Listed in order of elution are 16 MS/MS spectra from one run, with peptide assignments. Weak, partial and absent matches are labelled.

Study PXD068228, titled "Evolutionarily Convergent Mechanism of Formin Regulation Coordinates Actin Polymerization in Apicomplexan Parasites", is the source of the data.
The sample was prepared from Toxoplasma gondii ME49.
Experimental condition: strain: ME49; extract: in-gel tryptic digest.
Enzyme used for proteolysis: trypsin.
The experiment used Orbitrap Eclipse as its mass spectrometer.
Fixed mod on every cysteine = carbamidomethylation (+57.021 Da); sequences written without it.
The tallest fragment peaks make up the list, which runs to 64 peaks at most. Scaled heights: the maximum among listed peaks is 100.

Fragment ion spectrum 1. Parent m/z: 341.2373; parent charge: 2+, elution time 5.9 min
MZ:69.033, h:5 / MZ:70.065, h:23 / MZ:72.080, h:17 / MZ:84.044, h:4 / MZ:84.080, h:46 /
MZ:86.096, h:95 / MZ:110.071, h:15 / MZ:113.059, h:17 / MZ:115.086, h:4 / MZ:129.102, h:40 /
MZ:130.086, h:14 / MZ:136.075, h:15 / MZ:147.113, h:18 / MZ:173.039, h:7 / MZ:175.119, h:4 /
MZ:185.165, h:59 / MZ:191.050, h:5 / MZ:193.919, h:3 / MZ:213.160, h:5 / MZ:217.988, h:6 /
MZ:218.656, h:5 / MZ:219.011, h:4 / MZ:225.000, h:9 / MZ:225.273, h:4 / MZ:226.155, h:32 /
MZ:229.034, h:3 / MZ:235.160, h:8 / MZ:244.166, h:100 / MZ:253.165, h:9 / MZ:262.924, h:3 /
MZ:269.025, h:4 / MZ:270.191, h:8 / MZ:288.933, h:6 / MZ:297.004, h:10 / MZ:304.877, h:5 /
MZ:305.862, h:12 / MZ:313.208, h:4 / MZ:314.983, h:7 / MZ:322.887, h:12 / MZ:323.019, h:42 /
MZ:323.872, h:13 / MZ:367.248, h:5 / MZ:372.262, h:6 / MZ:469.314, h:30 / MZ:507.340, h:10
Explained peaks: -
Candidate sequences: unknown
Observed mass: 680.460 Da

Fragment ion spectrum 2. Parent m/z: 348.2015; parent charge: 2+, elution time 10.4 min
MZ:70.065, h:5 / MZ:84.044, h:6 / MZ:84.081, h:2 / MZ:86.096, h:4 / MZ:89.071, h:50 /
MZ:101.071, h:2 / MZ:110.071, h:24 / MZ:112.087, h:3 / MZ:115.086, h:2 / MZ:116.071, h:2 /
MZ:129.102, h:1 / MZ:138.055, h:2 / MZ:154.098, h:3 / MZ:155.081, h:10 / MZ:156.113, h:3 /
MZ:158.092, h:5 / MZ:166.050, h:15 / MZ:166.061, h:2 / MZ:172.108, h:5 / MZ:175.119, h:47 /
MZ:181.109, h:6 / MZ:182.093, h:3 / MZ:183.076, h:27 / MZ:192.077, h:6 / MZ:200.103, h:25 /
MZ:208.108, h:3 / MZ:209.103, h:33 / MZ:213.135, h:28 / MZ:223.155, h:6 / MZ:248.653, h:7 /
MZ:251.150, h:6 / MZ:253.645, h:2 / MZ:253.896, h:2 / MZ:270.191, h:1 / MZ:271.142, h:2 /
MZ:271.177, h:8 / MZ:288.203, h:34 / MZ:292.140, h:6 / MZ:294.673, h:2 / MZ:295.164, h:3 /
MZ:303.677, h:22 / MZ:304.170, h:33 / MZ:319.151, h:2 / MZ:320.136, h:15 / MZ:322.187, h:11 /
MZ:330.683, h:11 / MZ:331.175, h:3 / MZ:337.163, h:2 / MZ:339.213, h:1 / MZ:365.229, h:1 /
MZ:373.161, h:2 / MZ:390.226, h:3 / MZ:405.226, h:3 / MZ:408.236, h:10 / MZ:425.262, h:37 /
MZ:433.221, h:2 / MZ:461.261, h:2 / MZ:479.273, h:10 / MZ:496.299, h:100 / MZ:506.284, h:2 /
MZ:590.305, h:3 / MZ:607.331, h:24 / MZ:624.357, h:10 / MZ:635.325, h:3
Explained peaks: -
Candidate sequences: unassigned
Observed mass: 694.388 Da

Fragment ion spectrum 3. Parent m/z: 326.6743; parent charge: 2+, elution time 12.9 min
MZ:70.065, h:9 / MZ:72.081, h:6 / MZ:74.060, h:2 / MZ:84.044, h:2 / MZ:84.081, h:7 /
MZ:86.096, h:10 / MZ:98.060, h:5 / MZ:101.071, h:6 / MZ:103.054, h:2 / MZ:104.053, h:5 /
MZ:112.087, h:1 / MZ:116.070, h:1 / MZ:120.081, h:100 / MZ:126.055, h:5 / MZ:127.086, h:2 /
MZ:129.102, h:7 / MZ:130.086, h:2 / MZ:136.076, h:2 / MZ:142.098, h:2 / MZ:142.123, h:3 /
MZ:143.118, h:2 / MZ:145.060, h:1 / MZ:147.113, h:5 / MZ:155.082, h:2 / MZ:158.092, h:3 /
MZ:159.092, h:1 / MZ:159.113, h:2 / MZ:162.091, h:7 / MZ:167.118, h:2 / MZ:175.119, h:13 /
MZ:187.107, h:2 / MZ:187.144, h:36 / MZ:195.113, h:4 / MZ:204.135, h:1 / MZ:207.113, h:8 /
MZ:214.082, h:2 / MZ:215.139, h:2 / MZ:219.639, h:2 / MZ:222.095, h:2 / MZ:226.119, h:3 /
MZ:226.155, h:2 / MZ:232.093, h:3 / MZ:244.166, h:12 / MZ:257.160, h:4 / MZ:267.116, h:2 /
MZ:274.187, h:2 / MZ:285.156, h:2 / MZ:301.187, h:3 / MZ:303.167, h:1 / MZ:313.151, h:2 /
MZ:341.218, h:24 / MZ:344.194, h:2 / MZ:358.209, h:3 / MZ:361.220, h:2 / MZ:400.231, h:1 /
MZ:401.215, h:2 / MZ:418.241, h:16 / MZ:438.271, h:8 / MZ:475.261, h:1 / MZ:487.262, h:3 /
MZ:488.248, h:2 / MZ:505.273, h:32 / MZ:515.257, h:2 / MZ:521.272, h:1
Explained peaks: -
Candidate sequences: not identified
Observed mass: 651.334 Da

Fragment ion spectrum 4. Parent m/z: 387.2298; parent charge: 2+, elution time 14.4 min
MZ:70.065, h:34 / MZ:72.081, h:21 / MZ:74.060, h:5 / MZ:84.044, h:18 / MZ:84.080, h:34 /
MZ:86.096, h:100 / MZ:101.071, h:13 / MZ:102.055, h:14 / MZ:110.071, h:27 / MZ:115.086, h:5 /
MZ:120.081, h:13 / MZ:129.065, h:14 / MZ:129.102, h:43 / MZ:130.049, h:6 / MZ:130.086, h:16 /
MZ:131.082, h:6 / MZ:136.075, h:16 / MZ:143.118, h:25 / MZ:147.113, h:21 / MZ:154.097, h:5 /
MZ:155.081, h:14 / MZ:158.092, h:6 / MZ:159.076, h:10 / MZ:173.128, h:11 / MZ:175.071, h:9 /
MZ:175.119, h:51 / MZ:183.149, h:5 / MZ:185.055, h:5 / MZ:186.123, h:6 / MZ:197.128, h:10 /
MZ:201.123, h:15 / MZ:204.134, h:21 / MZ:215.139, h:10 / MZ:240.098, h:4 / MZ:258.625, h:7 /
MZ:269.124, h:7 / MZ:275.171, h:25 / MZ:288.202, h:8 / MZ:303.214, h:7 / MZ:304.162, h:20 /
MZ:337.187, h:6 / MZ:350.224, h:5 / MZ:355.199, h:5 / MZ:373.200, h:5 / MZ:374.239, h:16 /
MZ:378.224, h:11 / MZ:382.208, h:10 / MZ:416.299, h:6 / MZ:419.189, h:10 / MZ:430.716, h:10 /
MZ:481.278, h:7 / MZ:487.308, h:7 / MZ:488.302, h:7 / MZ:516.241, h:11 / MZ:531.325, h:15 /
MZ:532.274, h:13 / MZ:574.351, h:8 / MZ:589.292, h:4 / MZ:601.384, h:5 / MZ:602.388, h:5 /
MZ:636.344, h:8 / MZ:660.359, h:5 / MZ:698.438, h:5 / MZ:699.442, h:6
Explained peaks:
72.081 imm. V
84.044 imm. Q-NH3
84.080 imm. K-NH3
86.096 imm. L/I
101.071 a1+
129.102 y1-H2O+
130.086 y1-NH3+
147.113 y1+
186.123 y2-H2O+
204.134 y2+
269.124 b3-H2O+
275.171 y3+
374.239 y4+
378.224 precursor-H2O++
382.208 b4-H2O+
481.278 b5-H2O+
574.351 y6+
Candidate sequences: {"QASLVAGK": 0.90}
Theoretical neutral mass: 772.4443 Da
Precursor error: +1.0 ppm
Backbone bonds with an ion: 5 of 7
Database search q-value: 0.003
Observed mass: 772.445 Da

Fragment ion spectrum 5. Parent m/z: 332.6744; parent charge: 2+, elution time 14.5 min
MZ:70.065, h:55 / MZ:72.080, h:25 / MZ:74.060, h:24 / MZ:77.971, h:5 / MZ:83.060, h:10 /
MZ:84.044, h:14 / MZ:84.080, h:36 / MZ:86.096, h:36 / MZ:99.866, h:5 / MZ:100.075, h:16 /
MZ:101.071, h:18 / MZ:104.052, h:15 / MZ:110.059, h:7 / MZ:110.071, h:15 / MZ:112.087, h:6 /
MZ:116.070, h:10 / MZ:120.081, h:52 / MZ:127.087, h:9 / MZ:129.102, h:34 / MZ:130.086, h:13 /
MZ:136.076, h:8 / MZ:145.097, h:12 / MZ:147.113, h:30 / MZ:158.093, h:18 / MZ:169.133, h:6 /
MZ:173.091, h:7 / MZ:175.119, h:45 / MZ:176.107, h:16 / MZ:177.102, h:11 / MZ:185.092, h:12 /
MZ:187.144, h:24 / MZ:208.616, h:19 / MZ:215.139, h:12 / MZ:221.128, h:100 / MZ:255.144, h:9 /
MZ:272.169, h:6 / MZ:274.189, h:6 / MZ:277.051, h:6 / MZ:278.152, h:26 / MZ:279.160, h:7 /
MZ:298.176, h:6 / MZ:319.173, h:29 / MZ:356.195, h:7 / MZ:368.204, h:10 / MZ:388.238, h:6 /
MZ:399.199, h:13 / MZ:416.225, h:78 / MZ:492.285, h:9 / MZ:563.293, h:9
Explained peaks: -
Candidate sequences: none found
Observed mass: 663.334 Da

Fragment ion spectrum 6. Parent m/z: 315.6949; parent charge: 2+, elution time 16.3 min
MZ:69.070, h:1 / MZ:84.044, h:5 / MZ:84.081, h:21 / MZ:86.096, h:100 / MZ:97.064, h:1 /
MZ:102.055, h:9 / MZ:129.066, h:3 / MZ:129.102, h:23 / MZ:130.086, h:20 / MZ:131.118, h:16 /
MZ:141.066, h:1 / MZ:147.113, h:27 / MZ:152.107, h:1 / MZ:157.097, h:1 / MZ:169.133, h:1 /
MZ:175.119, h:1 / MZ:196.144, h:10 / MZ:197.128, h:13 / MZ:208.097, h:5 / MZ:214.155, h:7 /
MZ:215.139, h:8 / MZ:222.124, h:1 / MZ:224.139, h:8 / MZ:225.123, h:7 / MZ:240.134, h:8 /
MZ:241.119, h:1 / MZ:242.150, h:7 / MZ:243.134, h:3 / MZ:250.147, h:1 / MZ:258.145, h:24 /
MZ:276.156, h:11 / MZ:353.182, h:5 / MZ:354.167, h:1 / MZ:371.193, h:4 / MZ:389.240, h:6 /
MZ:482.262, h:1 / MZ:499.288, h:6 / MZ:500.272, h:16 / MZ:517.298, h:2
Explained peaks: -
Candidate sequences: no confident match
Observed mass: 629.375 Da

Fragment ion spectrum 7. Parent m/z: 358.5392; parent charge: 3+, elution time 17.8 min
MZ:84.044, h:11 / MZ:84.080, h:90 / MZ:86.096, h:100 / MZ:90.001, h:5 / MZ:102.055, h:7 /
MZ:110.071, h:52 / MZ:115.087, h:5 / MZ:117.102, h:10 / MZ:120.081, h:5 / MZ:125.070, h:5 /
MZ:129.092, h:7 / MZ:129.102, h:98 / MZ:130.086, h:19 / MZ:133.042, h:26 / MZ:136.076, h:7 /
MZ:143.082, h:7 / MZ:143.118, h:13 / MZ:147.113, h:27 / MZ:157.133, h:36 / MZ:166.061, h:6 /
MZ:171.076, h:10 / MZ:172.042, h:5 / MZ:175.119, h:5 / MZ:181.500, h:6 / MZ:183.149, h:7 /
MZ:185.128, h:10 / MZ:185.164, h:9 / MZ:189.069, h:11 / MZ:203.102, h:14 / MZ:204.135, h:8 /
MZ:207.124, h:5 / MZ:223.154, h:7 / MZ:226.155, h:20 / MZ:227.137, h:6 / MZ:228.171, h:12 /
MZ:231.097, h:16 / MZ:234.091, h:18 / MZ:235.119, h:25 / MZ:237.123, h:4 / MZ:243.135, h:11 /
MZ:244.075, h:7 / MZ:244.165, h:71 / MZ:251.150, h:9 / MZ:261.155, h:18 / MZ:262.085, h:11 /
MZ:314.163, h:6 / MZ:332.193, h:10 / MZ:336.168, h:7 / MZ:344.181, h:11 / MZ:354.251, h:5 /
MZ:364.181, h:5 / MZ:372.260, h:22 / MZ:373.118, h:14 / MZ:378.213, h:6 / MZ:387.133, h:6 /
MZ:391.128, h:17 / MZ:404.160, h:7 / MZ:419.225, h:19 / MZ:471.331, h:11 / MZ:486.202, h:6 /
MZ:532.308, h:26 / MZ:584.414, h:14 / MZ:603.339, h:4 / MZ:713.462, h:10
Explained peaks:
84.044 imm. E-H2O
84.080 imm. K-NH3
86.096 imm. L/I
102.055 imm. E
129.102 y1-H2O+
130.086 y1-NH3+
133.042 imm. C(cam)
147.113 y1+
226.155 y2-H2O+
227.137 y2-NH3+
244.165 y2+
344.181 int. TEL
354.251 y3-H2O+
372.260 y3+
373.118 int. CTE-H2O
391.128 int. CTE
471.331 y4+
584.414 y5+
713.462 y6+
Candidate sequences: {"VCTELVKPK": 0.98}
Theoretical neutral mass: 1072.5951 Da
Precursor error: +0.7 ppm
Backbone bonds with an ion: 6 of 8
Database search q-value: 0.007
Observed mass: 1072.596 Da
Probable second peptide in the scan: ALLSAGGK (2+), giving b2+ 185.128, y2+ 204.135, y3+ 261.155, y4+ 332.193, y5+ 419.225, y6+ 532.308

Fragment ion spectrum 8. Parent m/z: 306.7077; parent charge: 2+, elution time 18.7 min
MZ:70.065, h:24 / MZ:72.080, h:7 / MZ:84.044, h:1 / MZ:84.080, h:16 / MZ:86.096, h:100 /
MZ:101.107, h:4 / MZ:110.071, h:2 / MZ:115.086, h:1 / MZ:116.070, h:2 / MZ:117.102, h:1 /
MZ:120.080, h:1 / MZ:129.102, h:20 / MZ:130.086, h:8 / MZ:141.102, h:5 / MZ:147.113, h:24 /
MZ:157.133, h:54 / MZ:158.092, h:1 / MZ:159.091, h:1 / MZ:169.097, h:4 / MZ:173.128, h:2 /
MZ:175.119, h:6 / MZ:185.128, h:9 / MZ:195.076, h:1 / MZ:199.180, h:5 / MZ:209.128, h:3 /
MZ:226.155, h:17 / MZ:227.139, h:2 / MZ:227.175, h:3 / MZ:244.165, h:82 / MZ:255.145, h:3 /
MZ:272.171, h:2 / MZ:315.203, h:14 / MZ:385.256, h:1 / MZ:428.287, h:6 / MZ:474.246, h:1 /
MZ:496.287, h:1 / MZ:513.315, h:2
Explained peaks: -
Candidate sequences: no reliable match
Observed mass: 611.401 Da

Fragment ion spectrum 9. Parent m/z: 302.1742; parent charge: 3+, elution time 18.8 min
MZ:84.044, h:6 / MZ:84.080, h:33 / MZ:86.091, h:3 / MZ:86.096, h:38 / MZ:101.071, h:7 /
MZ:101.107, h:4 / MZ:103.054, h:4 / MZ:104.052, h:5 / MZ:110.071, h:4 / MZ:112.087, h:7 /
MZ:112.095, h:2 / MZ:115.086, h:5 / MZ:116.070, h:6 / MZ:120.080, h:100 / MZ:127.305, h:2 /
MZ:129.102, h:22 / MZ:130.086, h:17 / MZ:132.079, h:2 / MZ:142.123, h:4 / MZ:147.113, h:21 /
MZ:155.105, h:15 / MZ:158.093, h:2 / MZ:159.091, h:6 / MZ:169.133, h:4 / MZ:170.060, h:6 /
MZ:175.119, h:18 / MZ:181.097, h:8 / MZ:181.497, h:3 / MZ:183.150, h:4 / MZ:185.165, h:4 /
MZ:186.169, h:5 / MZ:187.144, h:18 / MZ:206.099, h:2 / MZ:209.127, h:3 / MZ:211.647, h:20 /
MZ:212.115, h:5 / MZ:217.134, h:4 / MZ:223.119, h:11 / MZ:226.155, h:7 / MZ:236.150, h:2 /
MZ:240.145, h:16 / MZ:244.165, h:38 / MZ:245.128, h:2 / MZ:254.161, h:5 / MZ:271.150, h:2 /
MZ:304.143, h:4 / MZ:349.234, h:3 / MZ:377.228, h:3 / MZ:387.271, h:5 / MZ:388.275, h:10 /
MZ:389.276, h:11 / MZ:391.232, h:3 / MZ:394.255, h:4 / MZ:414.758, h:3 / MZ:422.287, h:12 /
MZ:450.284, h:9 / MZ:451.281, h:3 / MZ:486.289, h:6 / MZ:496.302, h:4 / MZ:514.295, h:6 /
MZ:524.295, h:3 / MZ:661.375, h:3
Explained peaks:
84.080 imm. K-NH3
86.096 imm. L/I
101.107 imm. K
104.052 imm. M
112.087 imm. R-NH3
120.080 imm. F
129.102 y1-H2O+
130.086 y1-NH3+
147.113 y1+
226.155 y2-H2O+
240.145 b2-CH4SO+
244.165 y2+
304.143 b2+
391.232 y3+
450.284 b4-CH4SO+
Candidate sequences: {"M[+15.9949]RPLFPK": 0.55}
Observed mass: 903.501 Da

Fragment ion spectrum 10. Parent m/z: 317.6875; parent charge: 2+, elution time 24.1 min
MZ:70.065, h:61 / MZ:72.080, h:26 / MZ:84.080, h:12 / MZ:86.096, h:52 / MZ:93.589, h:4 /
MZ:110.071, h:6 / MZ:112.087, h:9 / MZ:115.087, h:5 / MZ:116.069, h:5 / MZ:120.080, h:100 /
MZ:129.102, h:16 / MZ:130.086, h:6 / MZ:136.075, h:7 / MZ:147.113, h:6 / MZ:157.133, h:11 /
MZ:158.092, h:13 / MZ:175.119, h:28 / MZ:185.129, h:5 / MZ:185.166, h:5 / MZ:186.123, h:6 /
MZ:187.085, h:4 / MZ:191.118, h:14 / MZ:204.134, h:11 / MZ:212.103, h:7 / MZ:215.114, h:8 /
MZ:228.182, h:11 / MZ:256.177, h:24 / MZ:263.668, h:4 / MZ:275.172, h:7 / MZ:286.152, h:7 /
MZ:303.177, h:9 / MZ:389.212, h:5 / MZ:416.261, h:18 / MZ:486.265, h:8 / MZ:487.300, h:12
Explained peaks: -
Candidate sequences: unassigned
Observed mass: 633.360 Da

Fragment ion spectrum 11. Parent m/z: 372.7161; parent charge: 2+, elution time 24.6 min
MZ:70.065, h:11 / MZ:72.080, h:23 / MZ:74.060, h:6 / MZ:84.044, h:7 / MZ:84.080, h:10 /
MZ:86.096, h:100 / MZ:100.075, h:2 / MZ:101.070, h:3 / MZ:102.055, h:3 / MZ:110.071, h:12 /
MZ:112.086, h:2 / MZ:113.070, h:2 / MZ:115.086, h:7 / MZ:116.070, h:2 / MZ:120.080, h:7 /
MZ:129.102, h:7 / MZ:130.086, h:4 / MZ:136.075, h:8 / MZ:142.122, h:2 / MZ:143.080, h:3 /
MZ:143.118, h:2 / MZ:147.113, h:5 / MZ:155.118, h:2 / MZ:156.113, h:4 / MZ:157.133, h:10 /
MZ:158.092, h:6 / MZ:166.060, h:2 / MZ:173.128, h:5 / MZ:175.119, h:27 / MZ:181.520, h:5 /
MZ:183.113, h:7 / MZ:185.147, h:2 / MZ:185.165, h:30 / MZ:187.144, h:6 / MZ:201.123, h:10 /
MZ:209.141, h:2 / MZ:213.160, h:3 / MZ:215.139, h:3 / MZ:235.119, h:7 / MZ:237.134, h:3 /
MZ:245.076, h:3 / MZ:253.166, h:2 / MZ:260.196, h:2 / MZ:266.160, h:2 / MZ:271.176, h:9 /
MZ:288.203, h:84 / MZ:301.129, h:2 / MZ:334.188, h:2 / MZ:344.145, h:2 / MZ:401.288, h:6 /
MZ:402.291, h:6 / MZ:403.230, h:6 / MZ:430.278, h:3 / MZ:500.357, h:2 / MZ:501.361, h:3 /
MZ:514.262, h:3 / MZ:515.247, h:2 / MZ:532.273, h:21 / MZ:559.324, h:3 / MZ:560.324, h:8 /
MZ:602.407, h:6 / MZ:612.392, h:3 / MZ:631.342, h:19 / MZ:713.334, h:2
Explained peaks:
72.080 imm. V
84.080 imm. K-NH3
86.096 imm. L/I
129.102 y1-H2O+
130.086 y1-NH3+
147.113 y1+
185.165 a2+
201.123 y2-NH3+
213.160 b2+
271.176 y3-H2O+
514.262 y6-H2O+
515.247 y6-NH3+
532.273 y6+
631.342 y7+
Candidate sequences: {"LVAGDAAK": 0.45}
Observed mass: 743.418 Da

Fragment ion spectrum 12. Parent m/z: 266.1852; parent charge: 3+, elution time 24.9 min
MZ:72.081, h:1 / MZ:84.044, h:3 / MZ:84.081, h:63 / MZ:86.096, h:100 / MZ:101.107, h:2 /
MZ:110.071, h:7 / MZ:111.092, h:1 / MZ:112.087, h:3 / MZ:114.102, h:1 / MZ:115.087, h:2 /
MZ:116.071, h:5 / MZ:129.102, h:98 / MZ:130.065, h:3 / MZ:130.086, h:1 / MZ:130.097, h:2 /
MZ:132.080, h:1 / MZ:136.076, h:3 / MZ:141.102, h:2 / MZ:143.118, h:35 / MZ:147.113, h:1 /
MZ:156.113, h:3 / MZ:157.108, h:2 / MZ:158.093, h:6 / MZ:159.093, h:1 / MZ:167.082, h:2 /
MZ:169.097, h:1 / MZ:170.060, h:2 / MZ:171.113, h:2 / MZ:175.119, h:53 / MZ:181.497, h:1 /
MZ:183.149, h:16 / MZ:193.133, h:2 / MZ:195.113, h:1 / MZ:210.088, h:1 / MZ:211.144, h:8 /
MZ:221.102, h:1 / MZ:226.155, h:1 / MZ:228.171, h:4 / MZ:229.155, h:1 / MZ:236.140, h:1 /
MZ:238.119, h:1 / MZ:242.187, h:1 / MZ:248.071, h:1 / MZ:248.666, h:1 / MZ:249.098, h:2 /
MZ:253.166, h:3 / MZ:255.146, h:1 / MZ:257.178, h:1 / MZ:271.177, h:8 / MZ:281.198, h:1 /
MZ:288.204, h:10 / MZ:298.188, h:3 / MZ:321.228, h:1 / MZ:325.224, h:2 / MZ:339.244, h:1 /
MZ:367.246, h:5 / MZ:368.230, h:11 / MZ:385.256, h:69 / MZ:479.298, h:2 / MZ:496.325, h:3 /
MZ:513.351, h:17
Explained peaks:
84.081 imm. K-NH3
86.096 imm. L/I
101.107 imm. K
112.087 imm. R-NH3
143.118 a2+
157.108 y1-H2O+
158.093 y1-NH3+
171.113 b2+
175.119 y1+
183.149 int. PL-CO
193.133 y3++
211.144 int. PL
226.155 int. KP
242.187 int. LK
248.666 y4-NH3++
257.178 y4++
271.177 y2-NH3+
288.204 y2+
367.246 y3-H2O+
368.230 y3-NH3+
385.256 y3+
496.325 y4-NH3+
513.351 y4+
Candidate sequences: {"LGLKPLR": 0.90}
Theoretical neutral mass: 795.5331 Da
Precursor error: +0.9 ppm
Backbone bonds with an ion: 5 of 6
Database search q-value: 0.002
Observed mass: 795.534 Da

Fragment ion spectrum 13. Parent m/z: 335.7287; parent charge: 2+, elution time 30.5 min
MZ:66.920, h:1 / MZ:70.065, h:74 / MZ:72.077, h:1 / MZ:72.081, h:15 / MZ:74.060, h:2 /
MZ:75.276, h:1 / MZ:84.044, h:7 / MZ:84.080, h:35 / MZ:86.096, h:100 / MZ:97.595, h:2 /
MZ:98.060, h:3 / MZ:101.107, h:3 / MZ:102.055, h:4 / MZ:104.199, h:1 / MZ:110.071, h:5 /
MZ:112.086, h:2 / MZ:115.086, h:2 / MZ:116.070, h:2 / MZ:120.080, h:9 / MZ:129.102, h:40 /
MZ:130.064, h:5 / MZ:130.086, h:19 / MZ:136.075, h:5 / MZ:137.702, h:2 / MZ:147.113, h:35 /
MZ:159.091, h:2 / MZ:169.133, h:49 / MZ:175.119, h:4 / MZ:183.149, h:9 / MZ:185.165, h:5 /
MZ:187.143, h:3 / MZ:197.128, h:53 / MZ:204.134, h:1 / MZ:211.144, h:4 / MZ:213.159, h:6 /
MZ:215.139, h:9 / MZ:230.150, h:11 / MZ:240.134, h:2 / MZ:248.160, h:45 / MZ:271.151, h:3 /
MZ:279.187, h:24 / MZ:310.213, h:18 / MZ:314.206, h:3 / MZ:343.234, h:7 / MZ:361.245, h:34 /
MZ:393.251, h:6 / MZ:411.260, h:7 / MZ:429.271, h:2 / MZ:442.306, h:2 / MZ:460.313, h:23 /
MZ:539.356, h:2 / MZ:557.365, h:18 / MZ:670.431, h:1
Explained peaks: -
Candidate sequences: unidentified
Observed mass: 669.443 Da

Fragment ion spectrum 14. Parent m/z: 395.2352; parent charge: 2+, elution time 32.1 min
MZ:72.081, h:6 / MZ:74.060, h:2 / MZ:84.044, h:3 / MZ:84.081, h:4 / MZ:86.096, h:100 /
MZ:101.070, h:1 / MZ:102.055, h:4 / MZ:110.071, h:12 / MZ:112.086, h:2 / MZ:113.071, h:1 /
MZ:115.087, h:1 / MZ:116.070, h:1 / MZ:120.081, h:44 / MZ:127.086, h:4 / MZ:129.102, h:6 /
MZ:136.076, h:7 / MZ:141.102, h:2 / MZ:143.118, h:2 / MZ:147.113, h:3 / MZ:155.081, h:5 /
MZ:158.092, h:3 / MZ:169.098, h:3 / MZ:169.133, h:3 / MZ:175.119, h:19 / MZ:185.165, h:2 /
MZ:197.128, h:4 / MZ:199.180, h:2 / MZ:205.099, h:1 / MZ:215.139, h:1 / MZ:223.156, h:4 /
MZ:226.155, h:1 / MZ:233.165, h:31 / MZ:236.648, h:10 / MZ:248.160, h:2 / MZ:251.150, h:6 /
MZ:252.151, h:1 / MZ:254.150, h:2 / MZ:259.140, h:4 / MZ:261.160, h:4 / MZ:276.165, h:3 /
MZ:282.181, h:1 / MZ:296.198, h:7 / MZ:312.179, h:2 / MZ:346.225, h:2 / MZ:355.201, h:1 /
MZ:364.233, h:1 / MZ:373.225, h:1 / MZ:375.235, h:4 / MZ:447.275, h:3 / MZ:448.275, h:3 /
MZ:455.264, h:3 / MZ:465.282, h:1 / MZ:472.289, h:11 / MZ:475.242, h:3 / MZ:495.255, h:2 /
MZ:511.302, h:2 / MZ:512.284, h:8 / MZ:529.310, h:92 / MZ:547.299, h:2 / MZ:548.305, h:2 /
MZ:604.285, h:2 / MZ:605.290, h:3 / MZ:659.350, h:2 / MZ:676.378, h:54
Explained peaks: -
Candidate sequences: unassigned
Observed mass: 788.456 Da

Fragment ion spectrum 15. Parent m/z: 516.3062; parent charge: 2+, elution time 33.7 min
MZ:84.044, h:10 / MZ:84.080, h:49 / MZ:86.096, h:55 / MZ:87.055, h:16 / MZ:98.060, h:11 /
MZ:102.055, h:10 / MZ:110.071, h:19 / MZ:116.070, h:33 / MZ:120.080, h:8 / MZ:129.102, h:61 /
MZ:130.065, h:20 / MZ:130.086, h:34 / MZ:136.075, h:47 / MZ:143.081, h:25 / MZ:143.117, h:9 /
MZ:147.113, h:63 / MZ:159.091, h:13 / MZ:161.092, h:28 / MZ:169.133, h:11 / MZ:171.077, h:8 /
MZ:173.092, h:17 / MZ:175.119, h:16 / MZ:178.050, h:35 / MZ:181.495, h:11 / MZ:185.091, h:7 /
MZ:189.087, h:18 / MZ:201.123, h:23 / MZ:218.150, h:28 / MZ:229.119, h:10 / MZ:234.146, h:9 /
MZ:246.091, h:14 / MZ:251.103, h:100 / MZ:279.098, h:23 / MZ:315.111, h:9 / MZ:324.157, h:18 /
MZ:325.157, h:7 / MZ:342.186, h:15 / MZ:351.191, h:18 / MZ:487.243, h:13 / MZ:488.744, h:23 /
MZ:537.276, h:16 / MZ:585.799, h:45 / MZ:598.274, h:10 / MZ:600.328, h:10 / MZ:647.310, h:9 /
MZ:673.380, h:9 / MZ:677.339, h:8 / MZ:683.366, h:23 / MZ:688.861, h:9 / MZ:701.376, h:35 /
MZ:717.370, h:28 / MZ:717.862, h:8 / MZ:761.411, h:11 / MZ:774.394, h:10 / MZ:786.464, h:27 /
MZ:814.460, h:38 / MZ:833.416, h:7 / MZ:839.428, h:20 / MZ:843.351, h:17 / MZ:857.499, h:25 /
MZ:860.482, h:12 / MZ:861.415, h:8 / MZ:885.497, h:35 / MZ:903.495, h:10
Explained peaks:
84.080 imm. K-NH3
86.096 imm. L/I
129.102 y1-H2O+
130.086 y1-NH3+
147.113 y1+
201.123 y2-NH3+
218.150 y2+
342.186 b6-H2O++
351.191 b6++
487.243 b4+
600.328 b5+
673.380 a6+
683.366 b6-H2O+
701.376 b6+
786.464 a7+
814.460 b7+
857.499 a8+
885.497 b8+
Candidate sequences: {"RGICITLAK": 0.80}
Observed mass: 1030.598 Da

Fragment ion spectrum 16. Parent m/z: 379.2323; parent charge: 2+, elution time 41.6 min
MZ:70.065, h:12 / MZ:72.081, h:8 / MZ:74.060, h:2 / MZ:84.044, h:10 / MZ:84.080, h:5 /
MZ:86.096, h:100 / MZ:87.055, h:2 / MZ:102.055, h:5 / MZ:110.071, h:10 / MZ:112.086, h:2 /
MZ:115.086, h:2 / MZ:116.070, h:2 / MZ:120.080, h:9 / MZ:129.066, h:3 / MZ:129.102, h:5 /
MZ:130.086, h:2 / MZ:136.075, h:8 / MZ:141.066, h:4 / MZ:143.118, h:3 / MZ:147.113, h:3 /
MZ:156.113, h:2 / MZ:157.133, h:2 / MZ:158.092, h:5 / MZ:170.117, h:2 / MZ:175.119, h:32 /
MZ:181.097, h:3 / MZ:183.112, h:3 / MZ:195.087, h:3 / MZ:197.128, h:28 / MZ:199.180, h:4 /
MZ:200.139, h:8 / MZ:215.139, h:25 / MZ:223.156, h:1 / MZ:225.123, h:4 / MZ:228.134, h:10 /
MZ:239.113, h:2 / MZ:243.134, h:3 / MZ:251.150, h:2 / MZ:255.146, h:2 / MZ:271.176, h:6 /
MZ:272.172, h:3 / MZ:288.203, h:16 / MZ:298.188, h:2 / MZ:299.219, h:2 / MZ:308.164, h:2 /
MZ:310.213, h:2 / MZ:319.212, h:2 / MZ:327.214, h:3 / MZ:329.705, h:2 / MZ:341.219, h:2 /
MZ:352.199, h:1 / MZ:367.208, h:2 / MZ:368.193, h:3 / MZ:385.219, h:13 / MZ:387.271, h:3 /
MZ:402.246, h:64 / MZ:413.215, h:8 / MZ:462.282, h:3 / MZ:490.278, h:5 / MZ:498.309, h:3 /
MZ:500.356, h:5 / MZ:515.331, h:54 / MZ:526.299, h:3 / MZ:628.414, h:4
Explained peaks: -
Candidate sequences: not identified
Observed mass: 756.450 Da